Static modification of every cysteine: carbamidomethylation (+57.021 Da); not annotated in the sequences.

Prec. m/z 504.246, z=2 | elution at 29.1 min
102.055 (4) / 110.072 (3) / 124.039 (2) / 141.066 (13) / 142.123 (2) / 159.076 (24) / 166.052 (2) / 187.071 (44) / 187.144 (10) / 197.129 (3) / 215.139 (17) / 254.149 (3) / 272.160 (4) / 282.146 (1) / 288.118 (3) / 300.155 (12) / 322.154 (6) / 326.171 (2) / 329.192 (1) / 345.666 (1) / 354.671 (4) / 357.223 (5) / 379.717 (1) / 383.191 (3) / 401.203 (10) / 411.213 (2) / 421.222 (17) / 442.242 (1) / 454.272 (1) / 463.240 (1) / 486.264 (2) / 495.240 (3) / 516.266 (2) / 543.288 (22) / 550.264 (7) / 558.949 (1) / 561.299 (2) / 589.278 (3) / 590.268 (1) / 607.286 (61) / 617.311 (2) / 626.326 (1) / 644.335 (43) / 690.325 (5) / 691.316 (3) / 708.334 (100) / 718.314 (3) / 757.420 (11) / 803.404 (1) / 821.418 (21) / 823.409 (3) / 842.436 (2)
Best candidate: GELTGEVRM[Oxidation]
Confidence in the match: tentative, 50%
Runners-up: GEITGEVRM[Oxidation] (tentative, 50%)
These differ only by I and L, which have the same mass.
Annotation, assuming the first: y1 at 166.052, y2 at 322.154, y3 at 421.222, y4 at 550.264, y5 at 607.286, y6 at 708.334, y6^2+ at 354.671, y7 at 821.418, y7^2+ at 411.213, b2 at 187.071, b3 at 300.155, b4 at 401.203, b8 at 842.436, y3-64 at 357.223, y4-64 at 486.264, y5-64 at 543.288, y5-18 at 589.278, y6-64 at 644.335, y6-18 at 690.325, y6-18^2+ at 345.666, y7-64 at 757.420, y7-18 at 803.404, b3-18 at 282.146, b4-18 at 383.191, a2 at 159.076, a3 at 272.160, precursor-18^2+ at 495.240, LT-28 internal at 187.144, LT-18 internal at 197.129, LT internal at 215.139, TGE internal at 288.118, GEVR internal at 442.242, E immonium at 102.055

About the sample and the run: Sample origin: Homo sapiens. Experimental condition: strain: HCC1937; material: cells; extract: HLA class I bound peptides (immunoprecipitation); method: Q Exactive. Peptide fragmentation: HCD.